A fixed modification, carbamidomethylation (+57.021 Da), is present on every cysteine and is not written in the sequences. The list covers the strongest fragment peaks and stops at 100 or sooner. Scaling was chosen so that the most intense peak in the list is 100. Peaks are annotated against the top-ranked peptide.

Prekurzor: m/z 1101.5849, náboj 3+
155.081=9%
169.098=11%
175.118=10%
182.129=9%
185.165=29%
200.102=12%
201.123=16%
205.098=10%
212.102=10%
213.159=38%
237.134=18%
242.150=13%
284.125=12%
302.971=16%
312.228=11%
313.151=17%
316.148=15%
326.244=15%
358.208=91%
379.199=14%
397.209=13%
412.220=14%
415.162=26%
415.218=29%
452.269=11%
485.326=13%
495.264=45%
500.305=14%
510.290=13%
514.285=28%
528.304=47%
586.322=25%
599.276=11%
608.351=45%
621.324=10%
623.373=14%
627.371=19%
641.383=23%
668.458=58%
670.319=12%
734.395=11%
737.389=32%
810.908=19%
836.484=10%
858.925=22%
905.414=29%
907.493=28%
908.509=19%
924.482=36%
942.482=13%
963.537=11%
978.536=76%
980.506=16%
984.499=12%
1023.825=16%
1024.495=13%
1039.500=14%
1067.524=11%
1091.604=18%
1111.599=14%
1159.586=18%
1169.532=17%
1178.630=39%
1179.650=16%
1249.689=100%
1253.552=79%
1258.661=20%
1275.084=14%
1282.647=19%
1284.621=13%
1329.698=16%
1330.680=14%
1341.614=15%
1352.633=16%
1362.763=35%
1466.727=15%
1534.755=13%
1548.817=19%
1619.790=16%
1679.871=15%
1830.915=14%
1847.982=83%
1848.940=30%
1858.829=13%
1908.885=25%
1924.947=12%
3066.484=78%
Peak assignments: y4 at 358.208; y5 +H at 495.264; y6 +L at 608.351; y7 +E at 737.389; y9 +AV at 907.493; y10 +A at 978.536; y11 +L at 1091.604; y12 +S at 1178.630; y13 +A at 1249.689; y14 +I at 1362.763; y16 +DA at 1548.817; y17 +M at 1679.871; y19 +PA at 1847.982; y19++ at 924.482; b2 +VL at 213.159; b3 +V at 312.228; b5 +SD at 514.285; b6 +I at 627.371; y19-NH3 at 1830.915; y28-H2O++ at 1329.698; a2 at 185.165; int PG at 155.081; int PA at 169.098; int SL at 201.123; int PGG at 212.102; int AAV at 242.150; int SDI at 316.148; int PAMD at 415.162; int LVSD at 415.218
Best hit: VLVSDILGSATGDVQPAMDAIASLAAVELHPGGK (98%)
PTMs: none
Calculated mass: 3301.7228 Da
Precursor mass error: +3.0 ppm
Neutral mass: 3301.733 Da
Residues the ladder does not order: V1-L2, S4-D5, L7-Q15, P16-A17, D19-A20, A26-V27, P31-K34

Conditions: Species: Cricetulus griseus. Sample details: strain: CHO cells; material: cells; extract: membrane fraction. Digestion was done with trypsin. Acquired on Q Exactive HF. Fragments with a clear isotope pattern were recalculated as singly charged ions.